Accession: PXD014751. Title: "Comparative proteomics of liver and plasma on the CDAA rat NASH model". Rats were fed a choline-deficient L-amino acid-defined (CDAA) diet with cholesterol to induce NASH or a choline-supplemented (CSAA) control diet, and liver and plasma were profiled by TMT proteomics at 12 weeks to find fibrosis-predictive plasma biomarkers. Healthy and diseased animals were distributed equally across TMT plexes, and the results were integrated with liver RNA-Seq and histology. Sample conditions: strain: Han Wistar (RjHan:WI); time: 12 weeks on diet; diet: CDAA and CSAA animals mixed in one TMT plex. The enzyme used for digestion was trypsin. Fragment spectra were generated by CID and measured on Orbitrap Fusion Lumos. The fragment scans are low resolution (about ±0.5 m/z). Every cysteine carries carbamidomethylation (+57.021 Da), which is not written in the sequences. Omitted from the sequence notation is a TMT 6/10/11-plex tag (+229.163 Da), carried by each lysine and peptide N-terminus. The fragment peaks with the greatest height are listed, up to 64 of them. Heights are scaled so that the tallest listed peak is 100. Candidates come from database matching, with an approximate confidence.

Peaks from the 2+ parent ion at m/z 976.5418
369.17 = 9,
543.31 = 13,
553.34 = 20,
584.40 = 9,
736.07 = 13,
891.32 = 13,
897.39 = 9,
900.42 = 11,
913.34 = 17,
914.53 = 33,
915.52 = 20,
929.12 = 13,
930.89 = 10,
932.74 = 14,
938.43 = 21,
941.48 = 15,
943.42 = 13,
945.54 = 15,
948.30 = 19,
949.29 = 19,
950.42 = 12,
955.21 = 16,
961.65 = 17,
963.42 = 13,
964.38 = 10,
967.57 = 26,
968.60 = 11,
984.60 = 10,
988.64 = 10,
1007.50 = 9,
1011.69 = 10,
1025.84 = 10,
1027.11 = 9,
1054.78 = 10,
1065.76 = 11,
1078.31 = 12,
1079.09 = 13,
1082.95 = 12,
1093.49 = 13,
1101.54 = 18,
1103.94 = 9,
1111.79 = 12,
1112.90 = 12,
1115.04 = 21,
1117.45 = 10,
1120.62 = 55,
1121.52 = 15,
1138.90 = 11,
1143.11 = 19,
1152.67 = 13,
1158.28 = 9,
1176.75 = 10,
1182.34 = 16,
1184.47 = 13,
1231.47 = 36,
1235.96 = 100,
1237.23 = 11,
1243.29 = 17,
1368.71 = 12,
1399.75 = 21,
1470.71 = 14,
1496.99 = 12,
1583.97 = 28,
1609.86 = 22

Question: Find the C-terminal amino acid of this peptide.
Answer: Arginine (R)

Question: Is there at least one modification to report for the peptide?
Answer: The answer is no.

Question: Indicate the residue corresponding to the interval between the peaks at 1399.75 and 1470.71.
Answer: The gap comes to 70.96. The residue that fits is alanine (A), residue mass 71.04.

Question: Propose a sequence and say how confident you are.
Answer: IIQALNECLDALPPR
Assignment confidence: 99%

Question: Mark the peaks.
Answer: b12+ (1583.97), parent-H2O++ (967.57), y14+ (1609.86), b10+ (1399.75), y5+ (553.34), y8+ (941.48), b11+ (1470.71), y10+ (1184.47), y12+ (1368.71), b7+ (1011.69), y3+ (369.17), b3+ (584.40)

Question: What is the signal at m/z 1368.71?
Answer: The peak at m/z 1368.71 comes from y12+, that is, the last 12 residues (ALNECLDALPPR), charge 1+.